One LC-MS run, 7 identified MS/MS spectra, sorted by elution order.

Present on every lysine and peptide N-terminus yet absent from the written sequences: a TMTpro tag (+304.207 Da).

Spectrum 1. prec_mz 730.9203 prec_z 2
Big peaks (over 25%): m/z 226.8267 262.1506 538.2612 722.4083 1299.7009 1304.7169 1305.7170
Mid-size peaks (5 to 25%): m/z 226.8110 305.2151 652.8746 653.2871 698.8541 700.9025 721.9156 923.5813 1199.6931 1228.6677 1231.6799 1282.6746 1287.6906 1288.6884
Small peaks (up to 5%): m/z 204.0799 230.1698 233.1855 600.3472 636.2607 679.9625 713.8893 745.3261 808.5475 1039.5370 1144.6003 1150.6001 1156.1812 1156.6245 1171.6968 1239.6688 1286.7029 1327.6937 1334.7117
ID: AKDFESR [90%]
Labelled peaks:
- 262.1506: y2
- 538.2612: y4
- 653.2871: y5
- 808.5475: b2
- 923.5813: b3
- 1199.6931: b5
- 600.3472: b5(2+)
- 1286.7029: b6
- 636.2607: y5-17
- 1171.6968: a5
- 721.9156: precursor-18(2+)
- 722.4083: precursor-17(2+)
- 305.2151: tag ion

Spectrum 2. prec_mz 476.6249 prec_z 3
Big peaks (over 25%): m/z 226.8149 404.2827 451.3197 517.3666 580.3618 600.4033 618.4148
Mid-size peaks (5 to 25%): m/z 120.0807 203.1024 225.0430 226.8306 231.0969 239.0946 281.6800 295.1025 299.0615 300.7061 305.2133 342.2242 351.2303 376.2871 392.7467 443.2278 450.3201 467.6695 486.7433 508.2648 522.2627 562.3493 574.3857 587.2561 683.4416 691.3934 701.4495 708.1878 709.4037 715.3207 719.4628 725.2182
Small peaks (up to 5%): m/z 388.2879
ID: VLTTEEK [99%]
Labelled peaks:
- 451.3197: y1
- 580.3618: y2
- 709.4037: y3
- 404.2827: b1
- 517.3666: b2
- 618.4148: b3
- 719.4628: b4
- 562.3493: y2-18
- 281.6800: y2-18(2+)
- 691.3934: y3-18
- 600.4033: b3-18
- 701.4495: b4-18
- 376.2871: a1
- 203.1024: int TT
- 231.0969: int TE
- 305.2133: tag ion

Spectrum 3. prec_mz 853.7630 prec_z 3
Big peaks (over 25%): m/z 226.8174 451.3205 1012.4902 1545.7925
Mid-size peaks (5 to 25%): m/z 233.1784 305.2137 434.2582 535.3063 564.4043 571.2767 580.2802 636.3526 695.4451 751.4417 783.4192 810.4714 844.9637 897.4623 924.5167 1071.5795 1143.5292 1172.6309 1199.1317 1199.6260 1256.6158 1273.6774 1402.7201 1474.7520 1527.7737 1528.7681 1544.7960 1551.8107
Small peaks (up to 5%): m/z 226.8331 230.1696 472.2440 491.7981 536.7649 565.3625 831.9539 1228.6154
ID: HTVDADESWYQTAWNK [90%]
Labelled peaks:
- 451.3205: y1
- 565.3625: y2
- 751.4417: y3
- 472.2440: b6(2+)
- 536.7649: b7(2+)
- 580.2802: b8(2+)
- 571.2767: b8-18(2+)
- 305.2137: tag ion

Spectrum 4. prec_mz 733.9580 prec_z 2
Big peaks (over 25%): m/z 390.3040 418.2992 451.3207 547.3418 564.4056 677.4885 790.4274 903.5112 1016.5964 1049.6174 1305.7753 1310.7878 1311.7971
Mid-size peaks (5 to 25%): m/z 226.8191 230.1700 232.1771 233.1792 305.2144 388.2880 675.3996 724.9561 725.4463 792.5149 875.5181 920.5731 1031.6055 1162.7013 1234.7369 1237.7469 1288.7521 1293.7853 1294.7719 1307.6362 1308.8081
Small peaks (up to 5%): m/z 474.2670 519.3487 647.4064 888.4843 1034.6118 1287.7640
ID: IEQDILK [95%]
Labelled peaks:
- 451.3207: y1
- 564.4056: y2
- 677.4885: y3
- 792.5149: y4
- 920.5731: y5
- 1049.6174: y6
- 418.2992: b1
- 547.3418: b2
- 675.3996: b3
- 790.4274: b4
- 903.5112: b5
- 1016.5964: b6
- 1031.6055: y6-18
- 390.3040: a1
- 519.3487: a2
- 647.4064: a3
- 875.5181: a5
- 724.9561: precursor-18(2+)
- 725.4463: precursor-17(2+)
- 305.2144: tag ion

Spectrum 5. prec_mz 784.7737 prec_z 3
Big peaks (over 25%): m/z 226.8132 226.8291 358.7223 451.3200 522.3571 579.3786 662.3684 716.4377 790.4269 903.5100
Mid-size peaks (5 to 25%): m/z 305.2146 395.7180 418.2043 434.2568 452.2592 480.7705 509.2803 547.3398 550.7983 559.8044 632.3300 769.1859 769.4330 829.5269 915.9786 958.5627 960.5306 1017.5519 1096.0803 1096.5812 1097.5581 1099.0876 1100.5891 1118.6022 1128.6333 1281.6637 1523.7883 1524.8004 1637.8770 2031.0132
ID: ELDQLGGTYLELHGAK [99%]
Labelled peaks:
- 451.3200: y1
- 522.3571: y2
- 579.3786: y3
- 716.4377: y4
- 358.7223: y4(2+)
- 829.5269: y5
- 958.5627: y6
- 434.2568: b1
- 547.3398: b2
- 662.3684: b3
- 790.4269: b4
- 903.5100: b5
- 960.5306: b6
- 1017.5519: b7
- 1118.6022: b8
- 1281.6637: b9
- 1523.7883: b11
- 915.9786: b14(2+)
- 1100.5891: b8-18
- 305.2146: tag ion
- 1524.8004: b11+i

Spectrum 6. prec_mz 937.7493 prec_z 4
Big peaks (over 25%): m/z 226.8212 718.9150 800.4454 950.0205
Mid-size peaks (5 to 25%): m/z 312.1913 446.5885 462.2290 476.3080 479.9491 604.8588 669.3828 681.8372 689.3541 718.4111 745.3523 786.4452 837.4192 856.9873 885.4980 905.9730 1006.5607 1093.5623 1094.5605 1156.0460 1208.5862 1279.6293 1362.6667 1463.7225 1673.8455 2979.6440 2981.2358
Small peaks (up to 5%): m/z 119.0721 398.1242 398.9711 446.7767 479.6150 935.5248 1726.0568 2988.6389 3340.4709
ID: DVKEQEVYLGEIPLM[Oxidation]TANGSFIINGTER [90%]
Labelled peaks:
- 462.2290: y4
- 689.3541: y6
- 1093.5623: y10
- 476.3080: b3(2+)
- 604.8588: b5(2+)
- 669.3828: b6(2+)
- 718.9150: b7(2+)
- 800.4454: b8(2+)
- 856.9873: b9(2+)
- 885.4980: b10(2+)
- 950.0205: b11(2+)
- 1006.5607: b12(2+)
- 1362.6667: y13-17
- 681.8372: y13-17(2+)
- 1094.5605: y10+i

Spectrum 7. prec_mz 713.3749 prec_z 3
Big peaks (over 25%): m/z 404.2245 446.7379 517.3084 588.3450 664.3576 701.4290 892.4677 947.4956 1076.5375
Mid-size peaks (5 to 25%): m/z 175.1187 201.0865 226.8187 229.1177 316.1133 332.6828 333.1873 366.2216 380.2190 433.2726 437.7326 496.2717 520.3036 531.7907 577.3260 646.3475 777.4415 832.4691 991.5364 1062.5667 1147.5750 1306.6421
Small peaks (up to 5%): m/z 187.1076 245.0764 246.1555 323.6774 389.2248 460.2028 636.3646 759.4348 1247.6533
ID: QSGSLDVAEDMLALASAR [99%]
Labelled peaks:
- 175.1187: y1
- 246.1555: y2
- 333.1873: y3
- 404.2245: y4
- 517.3084: y5
- 588.3450: y6
- 701.4290: y7
- 832.4691: y8
- 947.4956: y9
- 1076.5375: y10
- 1147.5750: y11
- 433.2726: b1
- 520.3036: b2
- 577.3260: b3
- 664.3576: b4
- 777.4415: b5
- 892.4677: b6
- 991.5364: b7
- 1062.5667: b8
- 1306.6421: b10
- 646.3475: b4-18
- 759.4348: b5-18
- 636.3646: a4
- 201.0865: int AE
- 229.1177: int LD
- 245.0764: int ED
- 316.1133: int AED

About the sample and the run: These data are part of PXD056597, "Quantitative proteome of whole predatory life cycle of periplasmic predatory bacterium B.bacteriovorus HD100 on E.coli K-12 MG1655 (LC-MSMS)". The origin of the sample is Bdellovibrio bacteriovorus HD100. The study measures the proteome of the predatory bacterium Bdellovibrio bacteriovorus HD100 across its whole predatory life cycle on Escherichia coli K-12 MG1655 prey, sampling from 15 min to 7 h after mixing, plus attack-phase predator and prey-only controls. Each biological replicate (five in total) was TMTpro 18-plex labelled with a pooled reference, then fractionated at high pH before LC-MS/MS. Conditions of this sample: strain: HD100 and K-12 MG1655; material: cell pellet; genotype: wild type; medium: Ca/HEPES buffer. Enzyme: trypsin. The peptides were measured on Orbitrap Fusion Lumos.